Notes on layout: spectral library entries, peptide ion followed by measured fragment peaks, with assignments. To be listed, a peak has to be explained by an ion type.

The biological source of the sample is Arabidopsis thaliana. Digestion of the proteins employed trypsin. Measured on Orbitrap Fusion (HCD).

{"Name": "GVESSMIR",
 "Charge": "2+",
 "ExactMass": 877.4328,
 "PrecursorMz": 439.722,
 "peakList": [
  {"productMz": 84.044, "ab": 4, "annotation": "imm E-H2O"},
  {"productMz": 86.096, "ab": 5, "annotation": "imm L/I"},
  {"productMz": 102.055, "ab": 10, "annotation": "imm E"},
  {"productMz": 104.053, "ab": 6, "annotation": "imm M"},
  {"productMz": 129.102, "ab": 100, "annotation": "a_2"},
  {"productMz": 157.097, "ab": 20, "annotation": "b_2"},
  {"productMz": 175.119, "ab": 18, "annotation": "y_1"},
  {"productMz": 271.177, "ab": 5, "annotation": "y_2-NH3"},
  {"productMz": 288.203, "ab": 11, "annotation": "y_2"},
  {"productMz": 419.245, "ab": 6, "annotation": "y_3"},
  {"productMz": 430.716, "ab": 3, "annotation": "prec-H2O++"},
  {"productMz": 506.274, "ab": 15, "annotation": "y_4"},
  {"productMz": 593.308, "ab": 40, "annotation": "y_5"},
  {"productMz": 722.350, "ab": 55, "annotation": "y_6"}
]}
ID confidence: 0.99

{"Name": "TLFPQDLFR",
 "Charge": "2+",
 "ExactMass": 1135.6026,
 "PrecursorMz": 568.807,
 "peakList": [
  {"productMz": 86.097, "ab": 41, "annotation": "imm L/I"},
  {"productMz": 101.072, "ab": 4, "annotation": "imm Q"},
  {"productMz": 120.081, "ab": 57, "annotation": "imm F"},
  {"productMz": 175.120, "ab": 14, "annotation": "y_1"},
  {"productMz": 187.145, "ab": 72, "annotation": "a_2"},
  {"productMz": 215.140, "ab": 56, "annotation": "b_2"},
  {"productMz": 226.120, "ab": 5, "annotation": "internal PQ"},
  {"productMz": 341.146, "ab": 4, "annotation": "internal PQD"},
  {"productMz": 379.698, "ab": 5, "annotation": "y_6-NH3++"},
  {"productMz": 388.210, "ab": 36, "annotation": "y_6++"},
  {"productMz": 435.274, "ab": 11, "annotation": "y_3"},
  {"productMz": 454.231, "ab": 4, "annotation": "internal PQDL"},
  {"productMz": 461.747, "ab": 13, "annotation": "y_7++"},
  {"productMz": 550.301, "ab": 10, "annotation": "y_4"},
  {"productMz": 678.361, "ab": 15, "annotation": "y_5"},
  {"productMz": 775.411, "ab": 100, "annotation": "y_6"},
  {"productMz": 922.478, "ab": 35, "annotation": "y_7"}
]}
ID confidence: 0.99